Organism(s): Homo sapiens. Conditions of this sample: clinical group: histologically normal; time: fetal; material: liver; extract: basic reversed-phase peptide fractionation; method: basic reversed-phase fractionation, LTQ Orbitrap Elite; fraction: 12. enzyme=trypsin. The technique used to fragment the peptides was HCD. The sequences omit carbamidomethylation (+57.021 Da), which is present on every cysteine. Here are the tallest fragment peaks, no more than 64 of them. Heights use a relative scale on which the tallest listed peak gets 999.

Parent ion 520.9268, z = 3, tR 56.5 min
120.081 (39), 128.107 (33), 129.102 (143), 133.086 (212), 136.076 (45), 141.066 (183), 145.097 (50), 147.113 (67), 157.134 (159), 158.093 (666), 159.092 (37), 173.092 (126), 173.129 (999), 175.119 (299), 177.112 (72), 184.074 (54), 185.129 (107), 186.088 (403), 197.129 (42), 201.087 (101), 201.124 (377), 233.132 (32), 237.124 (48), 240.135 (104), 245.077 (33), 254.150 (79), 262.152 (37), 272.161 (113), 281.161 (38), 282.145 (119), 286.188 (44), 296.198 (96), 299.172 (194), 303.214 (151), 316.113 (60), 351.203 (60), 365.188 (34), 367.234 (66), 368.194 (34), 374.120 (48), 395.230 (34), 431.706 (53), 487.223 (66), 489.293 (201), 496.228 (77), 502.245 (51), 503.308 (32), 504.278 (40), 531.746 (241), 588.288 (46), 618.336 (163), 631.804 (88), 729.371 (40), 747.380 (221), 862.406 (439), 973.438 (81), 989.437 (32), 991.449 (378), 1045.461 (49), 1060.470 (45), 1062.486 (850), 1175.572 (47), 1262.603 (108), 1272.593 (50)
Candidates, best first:
1. NAISIAEDEEWKR 0.99
Modifications: none
Formula: C67H105N19O24
Calculated mass: 1559.7580 Da
Mass error: +0.4 ppm
Explained intensity: 82%
Protein match: Cytochrome P450 3A7 (CYP3A7, P24462)
Species: Homo sapiens
Stretches of unproven order: N1-A2
Explained peaks: 157.134 -> int(AI-28); 158.093 -> a2; 159.092 -> imm W; 173.092 -> int(AE-28); 173.129 -> int(IS-28); 175.119 -> y1; 185.129 -> int(AI); 186.088 -> b2; 201.087 -> int(AE); 201.124 -> int(IS); 245.077 -> int(ED); 254.150 -> int(AIS-18); 272.161 -> int(AIS); 281.161 -> b3-18; 282.145 -> b3-17; 286.188 -> y2-17; 299.172 -> b3; 303.214 -> y2; 316.113 -> int(AED); 365.188 -> y5-18^2+; 368.194 -> b4-18; 374.120 -> int(EDE); 431.706 -> y6^2+; 487.223 -> y7-18^2+; 489.293 -> y3; 496.228 -> y7^2+; 531.746 -> y8^2+; 588.288 -> y9^2+; 618.336 -> y4; 631.804 -> y10^2+; 729.371 -> y5-18; 747.380 -> y5; 862.406 -> y6; 973.438 -> y7-18; 991.449 -> y7; 1045.461 -> y8-17; 1062.486 -> y8; 1175.572 -> y9; 1262.603 -> y10